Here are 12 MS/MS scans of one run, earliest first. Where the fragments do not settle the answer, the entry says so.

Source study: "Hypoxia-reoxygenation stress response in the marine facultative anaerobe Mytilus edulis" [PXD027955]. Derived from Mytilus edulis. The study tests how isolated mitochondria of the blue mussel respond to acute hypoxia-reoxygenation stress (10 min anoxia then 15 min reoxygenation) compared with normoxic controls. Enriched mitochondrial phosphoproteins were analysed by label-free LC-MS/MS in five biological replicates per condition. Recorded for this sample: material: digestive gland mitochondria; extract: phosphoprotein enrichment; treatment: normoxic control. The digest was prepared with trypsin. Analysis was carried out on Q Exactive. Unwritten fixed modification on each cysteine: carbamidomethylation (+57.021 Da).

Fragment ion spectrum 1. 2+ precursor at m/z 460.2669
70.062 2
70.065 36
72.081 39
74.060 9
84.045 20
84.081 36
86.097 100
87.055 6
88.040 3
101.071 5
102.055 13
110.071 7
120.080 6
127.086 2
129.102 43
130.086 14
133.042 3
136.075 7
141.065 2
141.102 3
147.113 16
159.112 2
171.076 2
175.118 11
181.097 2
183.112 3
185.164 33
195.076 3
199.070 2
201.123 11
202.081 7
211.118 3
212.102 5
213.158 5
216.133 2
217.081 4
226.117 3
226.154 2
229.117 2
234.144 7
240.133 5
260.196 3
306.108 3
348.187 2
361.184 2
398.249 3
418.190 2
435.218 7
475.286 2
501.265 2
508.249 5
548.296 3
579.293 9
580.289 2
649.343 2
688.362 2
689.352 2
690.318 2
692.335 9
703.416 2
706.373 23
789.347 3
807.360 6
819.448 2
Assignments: Imm-V (72.081), Imm-T (74.060), Imm-K-NH3 (84.081), Imm-L/I (86.097), Imm-N (87.055), y1-H2O (129.102), y1-NH3 (130.086), y1 (147.113), int. LS-H2O (183.112), a2 (185.164), int. LS (201.123), int. SN (202.081), b2 (213.158), y2-H2O (216.133), y2 (234.144), y3 (348.187), y4-NH3 (418.190), y4 (435.218), y5 (548.296), y6 (649.343), y7-H2O (688.362), y7-NH3 (689.352), y7 (706.373), y8 (819.448)
First choice: VIGTLSNSK selected as M+1
Match probability: 0.99
Next best: none in contention
Source protein: endothelin-converting enzyme 1 (MEDL_24137, A0A8S3RYZ5)
Position in protein: 567-575

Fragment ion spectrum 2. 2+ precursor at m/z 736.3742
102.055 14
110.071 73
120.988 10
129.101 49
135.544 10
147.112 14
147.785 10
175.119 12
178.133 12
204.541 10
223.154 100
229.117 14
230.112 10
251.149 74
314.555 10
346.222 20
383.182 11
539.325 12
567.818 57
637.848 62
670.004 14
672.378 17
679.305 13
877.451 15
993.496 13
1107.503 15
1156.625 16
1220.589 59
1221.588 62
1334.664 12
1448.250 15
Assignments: Imm-H (110.071), y1 (175.119), a2 (223.154), int. ID (229.117), b2 (251.149), b3-H2O (346.222), y5 (539.325), y8 (877.451), y10 (1107.503), y11 (1220.589), y11 isotope (1221.588)
First choice: HLIDDSHNPGPIR selected as M+1
Match probability: 0.85
Next best: none in contention
Source protein: ECE (MEDL_6329, A0A8S3QAV0)
Position in protein: 572-584

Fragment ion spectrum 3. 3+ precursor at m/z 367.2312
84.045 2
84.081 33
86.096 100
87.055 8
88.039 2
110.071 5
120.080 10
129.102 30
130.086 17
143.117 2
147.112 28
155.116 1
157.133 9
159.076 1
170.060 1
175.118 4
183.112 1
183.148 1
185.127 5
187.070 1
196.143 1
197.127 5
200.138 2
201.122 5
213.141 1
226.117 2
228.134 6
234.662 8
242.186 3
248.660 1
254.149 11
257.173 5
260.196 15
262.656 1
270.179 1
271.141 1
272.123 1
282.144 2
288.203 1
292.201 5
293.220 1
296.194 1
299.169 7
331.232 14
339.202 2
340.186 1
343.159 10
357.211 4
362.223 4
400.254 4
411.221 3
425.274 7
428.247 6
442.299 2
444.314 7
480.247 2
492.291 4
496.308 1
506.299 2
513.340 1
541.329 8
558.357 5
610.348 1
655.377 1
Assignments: Imm-K-NH3 (84.081), Imm-L/I (86.096), Imm-N (87.055), Imm-D (88.039), y1-H2O (129.102), y1-NH3 (130.086), y1 (147.112), int. AL-CO (157.133), int. DA-CO (159.076), int. AL (185.127), int. DA (187.070), int. LN-CO (200.138), int. LN (228.134), b2 (242.186), y2 (260.196), b5-NH3 2+ (262.656), int. ALN (299.169), y3 (331.232), b3-H2O (339.202), b3-NH3 (340.186), b3 (357.211), a4 (400.254), b4-NH3 (411.221), b4 (428.247), y4 (444.314), a5 (513.340), b5 (541.329), y5 (558.357), b6 (655.377)
First choice: LKDALNLAIK selected as M+1
Match probability: 0.90
Next best: none in contention
Source protein: Proteasome subunit alpha type (MEDL_8808, A0A8S3QEN5)
Position in protein: 186-195

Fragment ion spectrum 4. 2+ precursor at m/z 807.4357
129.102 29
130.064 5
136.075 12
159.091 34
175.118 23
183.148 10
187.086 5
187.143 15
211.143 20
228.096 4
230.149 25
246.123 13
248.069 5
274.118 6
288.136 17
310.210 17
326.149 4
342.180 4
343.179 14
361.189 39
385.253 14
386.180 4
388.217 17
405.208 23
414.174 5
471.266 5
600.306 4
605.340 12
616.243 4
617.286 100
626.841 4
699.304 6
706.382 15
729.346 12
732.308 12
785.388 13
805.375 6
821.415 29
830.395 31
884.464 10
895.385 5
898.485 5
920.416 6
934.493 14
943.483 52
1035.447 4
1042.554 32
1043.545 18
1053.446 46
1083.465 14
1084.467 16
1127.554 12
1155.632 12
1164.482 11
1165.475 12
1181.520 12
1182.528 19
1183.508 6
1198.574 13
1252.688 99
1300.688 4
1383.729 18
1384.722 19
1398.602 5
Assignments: y1 (175.118), b2 (230.149), int. PLV (310.210), b3-H2O (343.179), b3 (361.189), y4 (471.266), y5 (600.306), y11 2+ (626.841), y6 (729.346), y7 (830.395), y8 (943.483), y9 (1042.554), y10 (1155.632), y11 (1252.688), y12 (1383.729), y12 isotope (1384.722)
First choice: TKMPLVITEEQAPR selected as M+1
Match probability: 0.99
Next best: none in contention
Source protein: NCAM (MEDL_9544, A0A8S3QLI7)
Position in protein: 109-122

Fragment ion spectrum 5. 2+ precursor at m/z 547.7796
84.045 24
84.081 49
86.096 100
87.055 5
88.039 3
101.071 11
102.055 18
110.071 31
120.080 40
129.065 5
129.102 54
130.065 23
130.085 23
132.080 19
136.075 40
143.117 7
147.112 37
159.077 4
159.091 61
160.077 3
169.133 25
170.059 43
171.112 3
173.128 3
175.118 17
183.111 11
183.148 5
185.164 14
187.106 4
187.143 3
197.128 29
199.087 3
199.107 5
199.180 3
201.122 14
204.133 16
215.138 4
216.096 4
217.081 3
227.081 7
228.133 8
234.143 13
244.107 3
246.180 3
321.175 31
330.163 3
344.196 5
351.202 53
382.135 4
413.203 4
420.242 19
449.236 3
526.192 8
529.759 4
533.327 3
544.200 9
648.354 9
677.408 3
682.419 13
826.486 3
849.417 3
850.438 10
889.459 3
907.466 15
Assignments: Imm-K-NH3 (84.081), Imm-L/I (86.096), Imm-D (88.039), y1-H2O (129.102), y1-NH3 (130.085), y1 (147.112), Imm-W (159.091), y2 (234.143), b2 (244.107), y3 (321.175), int. TDI (330.163), y4 (420.242), y5 (533.327), y6 (648.354), y8 (850.438), y9-H2O (889.459), y9 (907.466)
First choice: WGTTDIVSSK selected as M+1
Match probability: 0.99
Next best: none in contention
Source protein: Anoctamin (MEDL_22418, A0A8S3RFU4)
Position in protein: 272-281

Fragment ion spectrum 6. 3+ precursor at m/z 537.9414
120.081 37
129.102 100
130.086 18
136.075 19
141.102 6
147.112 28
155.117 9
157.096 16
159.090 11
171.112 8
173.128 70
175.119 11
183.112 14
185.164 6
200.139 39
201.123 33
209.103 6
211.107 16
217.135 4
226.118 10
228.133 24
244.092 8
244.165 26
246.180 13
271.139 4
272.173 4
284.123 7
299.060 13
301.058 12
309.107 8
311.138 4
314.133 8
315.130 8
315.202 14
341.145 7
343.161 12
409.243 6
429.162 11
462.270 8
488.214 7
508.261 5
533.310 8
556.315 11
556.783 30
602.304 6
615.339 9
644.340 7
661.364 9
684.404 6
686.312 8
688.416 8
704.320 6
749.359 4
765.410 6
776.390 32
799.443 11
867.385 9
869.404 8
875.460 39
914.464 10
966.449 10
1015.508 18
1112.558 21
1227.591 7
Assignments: Imm-F (120.081), a2 (129.102), y1-NH3 (130.086), Imm-Y (136.075), y1 (147.112), b2 (157.096), y2 (246.180), b3 (271.139), int. DPT (314.133), int. NLD (343.161), y3 (409.243), int. DPTD (429.162), y8 2+ (508.261), y4 (556.315), y9 2+ (556.783), y5 (684.404), int. PTDDKF (704.320), y7 (914.464), y8 (1015.508), y9 (1112.558), y10 (1227.591)
First choice: GVNLDPTDDKFYVK selected as M+1
Match probability: 0.99
Next best: none in contention

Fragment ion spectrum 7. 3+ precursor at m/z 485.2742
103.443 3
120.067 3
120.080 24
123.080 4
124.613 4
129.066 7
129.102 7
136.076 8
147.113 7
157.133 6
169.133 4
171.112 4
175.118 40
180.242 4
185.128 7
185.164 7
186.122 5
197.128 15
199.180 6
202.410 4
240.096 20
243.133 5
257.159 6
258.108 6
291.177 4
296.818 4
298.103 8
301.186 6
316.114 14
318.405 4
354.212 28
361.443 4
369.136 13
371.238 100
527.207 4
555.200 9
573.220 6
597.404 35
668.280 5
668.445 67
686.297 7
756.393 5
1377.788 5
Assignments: int. AL-CO (157.133), int. PV-CO (169.133), int. VA (171.112), y1 (175.118), int. AL (185.128), y3 2+ (186.122), int. PV (197.128), b2-H2O (240.096), int. EL (243.133), y2-NH3 (257.159), b2 (258.108), int. EGE-H2O (298.103), int. EGE (316.114), y3-NH3 (354.212), b3-H2O (369.136), y3 (371.238), b5-H2O (555.200), b5 (573.220), y5 (597.404), b6-H2O (668.280), y6 (668.445), b6 (686.297)
First choice: EQEGELVALIPVR selected as M+1
Match probability: 0.99
Next best: none in contention
Source protein: Transmembrane protein 106B (MEDL_59331, A0A8S3UN98)
Position in protein: 54-66

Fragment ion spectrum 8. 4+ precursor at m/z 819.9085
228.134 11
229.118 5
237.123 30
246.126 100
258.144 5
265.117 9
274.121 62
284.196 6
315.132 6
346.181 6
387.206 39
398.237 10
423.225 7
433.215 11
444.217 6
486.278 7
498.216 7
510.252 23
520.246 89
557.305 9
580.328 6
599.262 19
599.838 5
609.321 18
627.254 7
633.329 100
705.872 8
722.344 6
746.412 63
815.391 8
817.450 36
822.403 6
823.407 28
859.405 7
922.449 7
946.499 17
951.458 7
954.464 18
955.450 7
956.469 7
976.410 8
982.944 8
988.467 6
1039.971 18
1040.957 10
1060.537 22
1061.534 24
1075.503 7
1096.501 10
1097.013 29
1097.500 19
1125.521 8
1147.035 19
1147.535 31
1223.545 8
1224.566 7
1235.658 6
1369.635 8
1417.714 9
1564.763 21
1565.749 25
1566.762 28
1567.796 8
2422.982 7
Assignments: int. LN (228.134), int. DL (229.118), a2 (246.126), int. EK (258.144), b2 (274.121), int. LVA (284.196), int. NEA (315.132), y3 (346.181), b3 (387.206), y4 (433.215), b4 (486.278), y5 (520.246), b5 (557.305), y6 (633.329), y7 (746.412), y8 (817.450), y9 (946.499), y10 (1060.537), y10 isotope (1061.534)
First choice: CILVAASSQEEKDKWIEDLNEAIISSGNR selected as M+1
Match probability: 0.65
Next best: CILVAASSQ(deam)EEKDKWIEDLNEAIISSGNR, 0.10; CILVAASSQEEKDKWIEDLN(deam)EAIISSGNR, 0.10
The extra dalton could be deamidation or an isotope peak.
Source protein: FARP2 (MEDL_32706, A0A8S3SE99)
Position in protein: 349-377

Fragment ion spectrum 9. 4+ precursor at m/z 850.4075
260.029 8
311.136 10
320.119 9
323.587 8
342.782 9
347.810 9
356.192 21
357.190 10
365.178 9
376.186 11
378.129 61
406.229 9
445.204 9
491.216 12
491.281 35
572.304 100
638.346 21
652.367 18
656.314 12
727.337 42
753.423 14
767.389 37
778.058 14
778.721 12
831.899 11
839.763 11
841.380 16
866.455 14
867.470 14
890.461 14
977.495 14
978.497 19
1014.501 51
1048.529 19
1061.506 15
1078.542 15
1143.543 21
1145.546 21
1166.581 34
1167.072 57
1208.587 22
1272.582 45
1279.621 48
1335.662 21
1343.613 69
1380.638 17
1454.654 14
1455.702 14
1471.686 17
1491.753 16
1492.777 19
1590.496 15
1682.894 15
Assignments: b3 (376.186), y4 (406.229), b4 (491.216), y6 (652.367), y7 (753.423), y22 3+ (778.058), y8 (890.461), y9 (977.495), y9 isotope (978.497), y10 (1048.529), y22 2+ (1166.581), y12 (1335.662), y14 (1491.753)
First choice: VQ(deam)FDDIFAEPVGTHSFDGVWTASHTVFTGTK selected as M+1
Match probability: 0.70
Next best: VQFDDIFAEPVGTHSFDGVWTASHTVFTGTK selected as M+2, 0.15
The extra dalton could be deamidation or an isotope peak.
Source protein: CAV3 (MEDL_66556, A0A8S3VEB4)
Position in protein: 75-105

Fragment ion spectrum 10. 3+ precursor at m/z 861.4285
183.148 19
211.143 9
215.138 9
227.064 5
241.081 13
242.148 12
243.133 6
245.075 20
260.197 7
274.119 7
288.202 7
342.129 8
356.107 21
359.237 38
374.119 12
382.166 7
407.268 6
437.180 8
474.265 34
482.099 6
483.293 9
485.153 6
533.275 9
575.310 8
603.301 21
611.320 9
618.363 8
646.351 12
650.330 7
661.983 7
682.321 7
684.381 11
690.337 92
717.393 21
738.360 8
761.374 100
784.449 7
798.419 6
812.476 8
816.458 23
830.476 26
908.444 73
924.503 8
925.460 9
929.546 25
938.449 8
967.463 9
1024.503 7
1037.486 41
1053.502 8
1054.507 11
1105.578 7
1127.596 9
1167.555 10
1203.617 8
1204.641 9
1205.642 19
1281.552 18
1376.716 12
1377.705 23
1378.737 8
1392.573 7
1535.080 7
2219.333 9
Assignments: int. LE-CO (215.138), int. ED-H2O (227.064), b3 (242.148), int. LE (243.133), int. ED (245.075), y2 (288.202), int. EED-H2O (356.107), y3 (359.237), int. EED (374.119), y4 (474.265), b5 (483.293), y5 (603.301), a6 (618.363), b6 (646.351), y6 (690.337), y7 (761.374), b8 (830.476), y8 (908.444), b9 (929.546), y9 (1037.486), y11 (1281.552), y12-H2O (1392.573)
First choice: IAGLQYLAVLEEDEEFASEDAIR selected as M+1
Match probability: 0.98
Next best: none in contention
Source protein: Uncharacterized protein (MEDL_47423, A0A8S3TU63)
Position in protein: 115-137

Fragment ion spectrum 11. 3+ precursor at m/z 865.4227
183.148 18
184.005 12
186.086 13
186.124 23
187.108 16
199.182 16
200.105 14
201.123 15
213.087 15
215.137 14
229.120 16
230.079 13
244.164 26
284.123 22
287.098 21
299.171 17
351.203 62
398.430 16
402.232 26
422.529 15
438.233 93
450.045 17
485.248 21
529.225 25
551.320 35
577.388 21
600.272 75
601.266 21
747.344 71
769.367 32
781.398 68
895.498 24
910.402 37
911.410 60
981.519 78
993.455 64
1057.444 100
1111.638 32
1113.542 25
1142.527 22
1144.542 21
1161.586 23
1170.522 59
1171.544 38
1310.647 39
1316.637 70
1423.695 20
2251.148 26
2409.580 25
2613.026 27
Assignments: y2-H2O (186.124), y2-NH3 (187.108), int. SI (201.123), int. IT (215.137), int. LD (229.120), y3 (351.203), y4 (438.233), b4 (485.248), b8 2+ (529.225), y5 (551.320), b5 (600.272), b6 (747.344), y7 (781.398), b7 (910.402), b7 isotope (911.410), y9 (981.519), b8 (1057.444), a9 (1142.527), b9 (1170.522), y12 (1310.647)
First choice: ERAQDFYM(ox)ILDDVSITELSFGK selected as M+1
Match probability: 0.99
Next best: none in contention
Source protein: PHB2 (MEDL_23661, A0A8S3RSP0)
Position in protein: 167-188

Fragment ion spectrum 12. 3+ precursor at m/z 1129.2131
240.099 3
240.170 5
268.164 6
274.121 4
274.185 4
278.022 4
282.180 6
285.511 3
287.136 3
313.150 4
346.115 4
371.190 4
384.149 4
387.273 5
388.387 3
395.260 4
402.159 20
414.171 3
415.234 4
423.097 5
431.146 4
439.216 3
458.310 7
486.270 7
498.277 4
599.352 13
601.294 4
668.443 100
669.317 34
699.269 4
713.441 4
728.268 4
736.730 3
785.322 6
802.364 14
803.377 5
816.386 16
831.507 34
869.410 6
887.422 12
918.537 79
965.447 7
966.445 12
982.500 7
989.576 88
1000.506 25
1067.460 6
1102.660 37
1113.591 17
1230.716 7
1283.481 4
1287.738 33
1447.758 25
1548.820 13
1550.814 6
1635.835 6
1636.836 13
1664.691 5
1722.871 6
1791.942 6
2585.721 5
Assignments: int. PGI (268.164), y2 (274.185), int. PLA (282.180), b4 (287.136), int. CGQ (346.115), b5-H2O (384.149), y3 (387.273), b5 (402.159), int. PGIF (415.234), y4 (458.310), int. PGIFA (486.270), int. PGIFAL (599.352), y6 (668.443), b8 (669.317), b9 (816.386), y7 (831.507), b10-H2O (869.410), b10 (887.422), y8 (918.537), b11-H2O (982.500), y9 (989.576), b11 (1000.506), y10 (1102.660), b12 (1113.591), y11 (1230.716), y12 (1287.738), y13 (1447.758), y14 (1548.820), y15 (1635.835), y15 isotope (1636.836), y16 (1722.871)
First choice: TGGADPGIFALLACGTCSSTCGQLASYPLALVR selected as M+1
Match probability: 0.99
Next best: none in contention
Source protein: SLC25A23S (MEDL_18831, A0A8S3RCR9)
Position in protein: 373-405